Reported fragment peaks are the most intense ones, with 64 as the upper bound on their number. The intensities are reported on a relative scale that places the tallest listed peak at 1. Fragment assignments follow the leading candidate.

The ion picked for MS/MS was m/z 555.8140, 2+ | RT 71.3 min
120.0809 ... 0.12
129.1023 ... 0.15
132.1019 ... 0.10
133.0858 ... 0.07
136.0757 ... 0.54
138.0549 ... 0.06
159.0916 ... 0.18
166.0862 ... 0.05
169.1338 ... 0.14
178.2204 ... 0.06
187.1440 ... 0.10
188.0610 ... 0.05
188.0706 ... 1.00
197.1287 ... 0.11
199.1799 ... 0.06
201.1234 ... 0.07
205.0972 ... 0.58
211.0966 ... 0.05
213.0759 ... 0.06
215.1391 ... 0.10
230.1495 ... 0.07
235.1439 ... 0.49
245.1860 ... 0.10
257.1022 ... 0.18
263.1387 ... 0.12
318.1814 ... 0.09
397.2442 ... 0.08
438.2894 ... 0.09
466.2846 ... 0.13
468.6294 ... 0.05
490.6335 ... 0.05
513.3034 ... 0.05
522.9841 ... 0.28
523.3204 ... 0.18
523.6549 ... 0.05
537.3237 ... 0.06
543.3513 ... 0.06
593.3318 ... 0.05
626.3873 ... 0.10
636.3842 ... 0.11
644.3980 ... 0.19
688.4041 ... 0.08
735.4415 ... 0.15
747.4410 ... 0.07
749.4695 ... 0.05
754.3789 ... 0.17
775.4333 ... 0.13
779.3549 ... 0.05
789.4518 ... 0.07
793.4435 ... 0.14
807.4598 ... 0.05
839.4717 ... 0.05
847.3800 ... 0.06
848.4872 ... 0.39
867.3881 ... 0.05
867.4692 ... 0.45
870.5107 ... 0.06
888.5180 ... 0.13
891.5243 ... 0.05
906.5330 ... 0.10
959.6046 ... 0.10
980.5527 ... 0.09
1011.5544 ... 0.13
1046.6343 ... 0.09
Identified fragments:
- y1, 205.0972
- imm Y, 136.0757
- a2, 235.1439
- y7, 848.4872
- imm W, 159.0916
- b7, 793.4435
- y8, 1011.5544
- b8-H2O, 888.5180
- b7-H2O, 775.4333
- b2, 263.1387
- b8, 906.5330
- y2, 318.1814
- b6-H2O, 688.4041
- y6, 747.4410
- b5, 593.3318
Assignment: VYTKTISLW
Certainty: firm
Mass error: +1.2 ppm
Intensity explained: 36%
Bonds covered: 6 of 8
From protein: Phosphatidylinositol-3-phosphate phosphatase MTMR1 (MTMR1, Q13613)
Position in protein: 554-562
Observed mass: 1109.613 Da
Order not shown by the fragments: K4-T5, I6-S7

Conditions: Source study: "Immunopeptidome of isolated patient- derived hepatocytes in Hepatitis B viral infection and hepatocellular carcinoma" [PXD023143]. The sample comes from Homo sapiens. Enzyme: none (no digestion step). Instrument and fragmentation method: Orbitrap Fusion Lumos, HCD.